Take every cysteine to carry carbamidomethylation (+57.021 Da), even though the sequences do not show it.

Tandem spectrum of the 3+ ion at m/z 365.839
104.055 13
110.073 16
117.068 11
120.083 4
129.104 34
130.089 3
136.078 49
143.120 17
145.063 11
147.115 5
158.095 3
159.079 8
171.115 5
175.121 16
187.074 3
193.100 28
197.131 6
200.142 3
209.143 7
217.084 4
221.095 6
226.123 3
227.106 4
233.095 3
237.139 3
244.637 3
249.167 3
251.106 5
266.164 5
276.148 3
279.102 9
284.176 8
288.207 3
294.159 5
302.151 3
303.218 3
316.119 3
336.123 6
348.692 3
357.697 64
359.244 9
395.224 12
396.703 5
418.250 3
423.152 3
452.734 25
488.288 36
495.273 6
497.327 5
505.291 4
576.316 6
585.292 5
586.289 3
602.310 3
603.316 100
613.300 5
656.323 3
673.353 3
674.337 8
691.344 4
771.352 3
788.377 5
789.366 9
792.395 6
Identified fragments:
y1	147.115
y2	284.176
y4²⁺	244.637
y5	602.310
y6	673.353
y7	788.377
b2	145.063
b4	423.152
y1-H2O	129.104
y1-NH3	130.089
y2-H2O	266.164
y5-NH3	585.292
y6-NH3	656.323
y7-NH3	771.352
a2	117.068
H immonium	110.073
F immonium	120.083
Y immonium	136.078
Match: SGYDANGFHK (near certain)
Formula: C48H66N14O16
Theoretical neutral mass: 1094.4781 Da
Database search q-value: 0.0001

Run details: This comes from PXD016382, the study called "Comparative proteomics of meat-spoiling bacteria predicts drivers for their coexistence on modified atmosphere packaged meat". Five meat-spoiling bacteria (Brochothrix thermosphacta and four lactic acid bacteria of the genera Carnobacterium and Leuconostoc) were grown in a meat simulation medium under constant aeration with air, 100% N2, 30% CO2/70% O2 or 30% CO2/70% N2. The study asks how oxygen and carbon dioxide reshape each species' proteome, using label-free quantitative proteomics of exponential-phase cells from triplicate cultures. Experimental condition: material: bacterial cells; medium: meat simulation medium; time: exponential growth phase. Proteolysis was carried out with trypsin. Tandem mass spectra were obtained on Q Exactive HF-X by means of HCD fragmentation.